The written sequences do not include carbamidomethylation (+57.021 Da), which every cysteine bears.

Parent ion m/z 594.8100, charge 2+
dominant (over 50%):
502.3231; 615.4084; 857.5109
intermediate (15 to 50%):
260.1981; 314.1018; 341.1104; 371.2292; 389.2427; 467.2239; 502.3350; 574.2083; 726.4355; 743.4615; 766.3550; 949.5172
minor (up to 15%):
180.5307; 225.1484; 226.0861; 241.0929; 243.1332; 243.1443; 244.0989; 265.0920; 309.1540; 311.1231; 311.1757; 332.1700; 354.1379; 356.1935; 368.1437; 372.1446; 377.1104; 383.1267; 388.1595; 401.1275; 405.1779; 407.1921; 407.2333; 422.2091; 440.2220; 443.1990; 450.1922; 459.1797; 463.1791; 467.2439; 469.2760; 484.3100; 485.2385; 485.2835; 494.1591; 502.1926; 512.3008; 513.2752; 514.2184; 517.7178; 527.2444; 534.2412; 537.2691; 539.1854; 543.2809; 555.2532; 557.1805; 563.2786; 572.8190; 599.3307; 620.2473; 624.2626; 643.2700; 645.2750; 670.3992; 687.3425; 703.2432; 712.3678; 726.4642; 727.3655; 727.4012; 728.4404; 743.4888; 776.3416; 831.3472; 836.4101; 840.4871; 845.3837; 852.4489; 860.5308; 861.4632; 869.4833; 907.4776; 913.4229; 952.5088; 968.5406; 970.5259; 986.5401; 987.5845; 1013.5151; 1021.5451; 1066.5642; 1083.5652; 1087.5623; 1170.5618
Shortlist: {"DSENQILELK": "99%"}
Calculated monoisotopic mass: 1187.6034 Da
Backbone bonds with an ion: 7 of 9
Assignments: 243.1332: int. LE; 260.1981: y2; 314.1018: b3-H2O; 356.1935: int. NQI; 371.2292: y3-H2O; 389.2427: y3; 469.2760: int. NQIL; 484.3100: y4-H2O; 485.2385: int. ENQI; 502.3231: y4; 557.1805: b5-NH3; 574.2083: b5; 615.4084: y5; 726.4355: y6-NH3; 743.4615: y6; 840.4871: y7-NH3; 857.5109: y7; 968.5406: y8-H2O; 986.5401: y8

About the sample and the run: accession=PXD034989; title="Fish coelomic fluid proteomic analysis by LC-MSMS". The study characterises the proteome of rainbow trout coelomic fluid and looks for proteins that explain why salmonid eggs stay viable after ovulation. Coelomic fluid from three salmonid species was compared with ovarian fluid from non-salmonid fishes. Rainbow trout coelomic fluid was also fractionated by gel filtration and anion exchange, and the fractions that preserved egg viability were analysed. The enzyme used for digestion was trypsin. For these measurements the instrument was timsTOF Pro.